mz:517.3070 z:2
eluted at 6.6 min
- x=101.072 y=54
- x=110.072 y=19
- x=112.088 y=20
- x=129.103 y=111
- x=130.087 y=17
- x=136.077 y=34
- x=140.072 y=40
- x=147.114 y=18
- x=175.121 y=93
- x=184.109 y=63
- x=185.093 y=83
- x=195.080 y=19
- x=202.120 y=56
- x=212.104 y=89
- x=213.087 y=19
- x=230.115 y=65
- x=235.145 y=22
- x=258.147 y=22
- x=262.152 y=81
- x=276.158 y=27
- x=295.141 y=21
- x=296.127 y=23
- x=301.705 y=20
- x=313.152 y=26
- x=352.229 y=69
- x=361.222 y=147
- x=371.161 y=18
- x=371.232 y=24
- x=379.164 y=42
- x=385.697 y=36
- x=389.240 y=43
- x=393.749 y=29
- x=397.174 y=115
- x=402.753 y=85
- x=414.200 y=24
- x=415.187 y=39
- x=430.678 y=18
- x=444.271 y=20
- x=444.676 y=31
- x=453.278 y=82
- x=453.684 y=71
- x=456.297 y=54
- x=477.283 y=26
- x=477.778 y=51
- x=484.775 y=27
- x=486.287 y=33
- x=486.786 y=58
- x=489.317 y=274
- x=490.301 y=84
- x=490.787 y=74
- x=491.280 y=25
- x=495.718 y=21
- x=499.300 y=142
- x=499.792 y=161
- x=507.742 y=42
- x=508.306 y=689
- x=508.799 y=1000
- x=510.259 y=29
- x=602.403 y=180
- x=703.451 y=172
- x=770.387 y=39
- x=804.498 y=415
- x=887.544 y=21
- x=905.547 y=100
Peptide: QTTTLKVSR
Chance of being right: 99%
Chemical formula: C43H80N14O15 | Precursor mass error: +6.5 ppm | Matched intensity: 51% | Cleavages seen: 8 of 8 | Stretches of unproven order: none
Interpreted peaks: 101.072: a1; 112.088: immonium R-NH3; 175.121: y1; 202.120: a2; 212.104: b2-H2O; 213.087: b2-NH3; 230.115: b2; 262.152: y2; 301.705: y5++; 313.152: b3-H2O; 352.229: y6++; 361.222: y3; 393.749: y7-H2O++; 402.753: y7++; 414.200: b4-H2O; 415.187: b4-NH3; 444.271: y8-H2O++; 453.278: y8++; 489.317: y4; 508.306: precursor-H2O++; 602.403: y5; 703.451: y6; 804.498: y7; 887.544: y8-H2O; 905.547: y8

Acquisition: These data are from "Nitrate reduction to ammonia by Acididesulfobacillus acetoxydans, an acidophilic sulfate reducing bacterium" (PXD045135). Source organism: Acididesulfobacillus acetoxydans. Recorded for this sample: strain: DSM 29876; material: cells; medium: anoxic basal medium with glycerol and yeast extract; time: mid-exponential phase; treatment: nitrate as electron acceptor (20 mM nitrate). The digesting enzyme was trypsin. The instrument was Orbitrap Exploris 480, and the fragmentation method was HCD.